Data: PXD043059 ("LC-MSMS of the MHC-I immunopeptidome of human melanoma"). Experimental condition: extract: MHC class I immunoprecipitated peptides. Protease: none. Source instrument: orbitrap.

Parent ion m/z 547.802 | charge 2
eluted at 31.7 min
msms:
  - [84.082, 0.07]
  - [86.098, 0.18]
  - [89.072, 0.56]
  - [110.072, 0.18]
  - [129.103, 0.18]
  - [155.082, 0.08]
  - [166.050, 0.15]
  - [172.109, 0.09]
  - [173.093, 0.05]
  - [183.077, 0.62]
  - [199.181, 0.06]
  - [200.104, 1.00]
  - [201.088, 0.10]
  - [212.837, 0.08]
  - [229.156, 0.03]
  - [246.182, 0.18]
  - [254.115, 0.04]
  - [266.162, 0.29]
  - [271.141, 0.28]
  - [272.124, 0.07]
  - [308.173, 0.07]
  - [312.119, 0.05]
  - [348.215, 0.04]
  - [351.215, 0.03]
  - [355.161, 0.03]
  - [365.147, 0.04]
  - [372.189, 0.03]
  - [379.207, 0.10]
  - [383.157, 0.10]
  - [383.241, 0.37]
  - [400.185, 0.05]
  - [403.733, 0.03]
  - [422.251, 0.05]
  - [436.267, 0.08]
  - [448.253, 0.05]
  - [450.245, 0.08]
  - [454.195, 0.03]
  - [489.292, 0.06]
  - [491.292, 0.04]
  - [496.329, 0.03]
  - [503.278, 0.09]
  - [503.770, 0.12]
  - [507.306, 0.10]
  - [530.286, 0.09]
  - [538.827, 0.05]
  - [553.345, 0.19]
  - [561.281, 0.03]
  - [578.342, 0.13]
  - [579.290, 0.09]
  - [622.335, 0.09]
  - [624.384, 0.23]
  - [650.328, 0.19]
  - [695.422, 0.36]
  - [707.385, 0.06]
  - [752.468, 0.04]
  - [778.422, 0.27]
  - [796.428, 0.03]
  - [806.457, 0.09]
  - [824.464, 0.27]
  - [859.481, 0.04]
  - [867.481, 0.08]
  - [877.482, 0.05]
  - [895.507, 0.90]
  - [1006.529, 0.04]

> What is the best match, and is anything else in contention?
AQAEAAGLHKV (99%)

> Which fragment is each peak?
y2: 246.182
y3: 383.241
y4: 496.329
y5: 553.345
y6: 624.384
y7: 695.422
y7 2+: 348.215
y8: 824.464
y9: 895.507
y9 2+: 448.253
b2: 200.104
b3: 271.141
b4: 400.185
y2-NH3: 229.156
y8-H2O: 806.457
y8-H2O 2+: 403.733
y10-NH3: 1006.529
y10-H2O 2+: 503.278
y10-NH3 2+: 503.770
b2-NH3: 183.077
b3-NH3: 254.115
b4-NH3: 383.157
b5-NH3: 454.195
a2: 172.109
a4: 372.189
internal AE-CO: 173.093
internal AE: 201.088
internal HK: 266.162
internal AEA: 272.124
internal GLH: 308.173
internal GLHK: 436.267
immonium K-NH3: 84.082
immonium L/I: 86.098
immonium H: 110.072

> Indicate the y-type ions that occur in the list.
y2, y3, y4, y5, y6, y7, y8 and y9.